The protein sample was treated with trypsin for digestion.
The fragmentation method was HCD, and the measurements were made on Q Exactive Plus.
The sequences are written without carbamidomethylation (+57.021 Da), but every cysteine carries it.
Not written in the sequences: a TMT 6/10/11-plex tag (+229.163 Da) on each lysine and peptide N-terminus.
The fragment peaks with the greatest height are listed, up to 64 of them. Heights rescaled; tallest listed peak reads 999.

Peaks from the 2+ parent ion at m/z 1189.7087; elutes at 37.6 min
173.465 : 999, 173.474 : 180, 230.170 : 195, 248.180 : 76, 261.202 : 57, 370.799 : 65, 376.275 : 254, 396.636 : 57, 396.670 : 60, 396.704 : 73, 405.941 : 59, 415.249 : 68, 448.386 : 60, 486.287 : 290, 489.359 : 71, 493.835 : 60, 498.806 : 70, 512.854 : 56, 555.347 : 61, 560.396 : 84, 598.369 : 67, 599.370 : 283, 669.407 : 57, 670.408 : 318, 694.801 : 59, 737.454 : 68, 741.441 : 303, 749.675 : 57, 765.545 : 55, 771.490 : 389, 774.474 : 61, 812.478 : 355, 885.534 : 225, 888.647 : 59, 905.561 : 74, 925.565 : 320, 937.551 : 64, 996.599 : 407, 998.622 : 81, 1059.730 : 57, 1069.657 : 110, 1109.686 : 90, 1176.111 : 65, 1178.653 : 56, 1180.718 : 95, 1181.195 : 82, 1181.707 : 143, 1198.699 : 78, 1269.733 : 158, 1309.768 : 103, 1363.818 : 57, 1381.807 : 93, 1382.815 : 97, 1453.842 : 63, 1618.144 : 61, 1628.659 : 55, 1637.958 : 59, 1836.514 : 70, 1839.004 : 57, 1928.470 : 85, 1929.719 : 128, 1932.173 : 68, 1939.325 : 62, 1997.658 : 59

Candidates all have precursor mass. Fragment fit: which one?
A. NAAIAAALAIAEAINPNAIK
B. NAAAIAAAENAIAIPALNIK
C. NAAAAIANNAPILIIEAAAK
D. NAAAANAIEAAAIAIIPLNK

A (NAAIAAALAIAEAINPNAIK). Matched b and y ions stand at 23 for A, 8 for B, 6 for C and 3 for D.

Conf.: 99%
Peak labels: y1 376.275; y2 489.359; y3 560.396; y5 771.490; y6 885.534; y7 998.622; y8 1069.657; y9 1198.699; y10 1269.733; y11 1382.815; y12 1453.842; y14 1637.958; b2 415.249; b3 486.287; b4 599.370; b5 670.408; b6 741.441; b7 812.478; b8 925.565; b9 996.599; b10 1109.686; b11 1180.718; b12 1309.768; parent-NH3++ 1181.195; tag ion 230.170